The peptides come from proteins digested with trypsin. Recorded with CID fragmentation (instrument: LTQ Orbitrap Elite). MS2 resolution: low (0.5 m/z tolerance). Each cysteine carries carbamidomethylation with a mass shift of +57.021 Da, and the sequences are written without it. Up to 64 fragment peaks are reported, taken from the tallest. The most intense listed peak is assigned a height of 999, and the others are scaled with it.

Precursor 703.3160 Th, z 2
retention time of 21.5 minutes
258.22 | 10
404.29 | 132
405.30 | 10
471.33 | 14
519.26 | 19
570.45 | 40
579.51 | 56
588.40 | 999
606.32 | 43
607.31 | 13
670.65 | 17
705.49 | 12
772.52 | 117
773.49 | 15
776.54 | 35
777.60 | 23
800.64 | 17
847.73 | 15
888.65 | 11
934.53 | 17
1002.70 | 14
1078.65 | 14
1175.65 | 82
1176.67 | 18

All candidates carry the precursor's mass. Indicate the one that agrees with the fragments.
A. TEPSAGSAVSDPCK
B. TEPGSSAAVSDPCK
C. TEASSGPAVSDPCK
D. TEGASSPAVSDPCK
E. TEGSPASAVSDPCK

B

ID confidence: 99%
Matched peaks: y12++ 588.40, y3+ 404.29, a9+ 772.52, y12+ 1175.65, y12-H2O++ 579.51, y5+ 606.32, y7+ 776.54, y12+ iso1 1176.67, y5+ iso1 607.31, y6+ 705.49, y3+ iso1 405.30